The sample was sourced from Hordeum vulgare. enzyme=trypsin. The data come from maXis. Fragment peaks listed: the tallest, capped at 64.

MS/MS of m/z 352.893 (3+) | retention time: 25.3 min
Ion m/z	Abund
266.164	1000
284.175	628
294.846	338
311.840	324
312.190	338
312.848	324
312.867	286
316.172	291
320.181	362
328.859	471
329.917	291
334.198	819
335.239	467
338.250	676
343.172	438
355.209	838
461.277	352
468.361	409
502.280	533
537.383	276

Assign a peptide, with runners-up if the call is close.
1. KLILSFAHK | very strong, 99%

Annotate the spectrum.
284.175 [y2], 355.209 [y3], 502.280 [y4], 468.361 [b4], 266.164 [y2-H2O], 338.250 [b3-NH3], 537.383 [b5-H2O], 461.277 [int. ILSF]

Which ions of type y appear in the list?
y2, y3 and y4.

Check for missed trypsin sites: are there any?
Uncut after K1; total 1.

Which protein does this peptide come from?
Predicted protein (LOC123443189, F2DCH3), residues 86 to 94 (other genes whose proteins hold it: 1).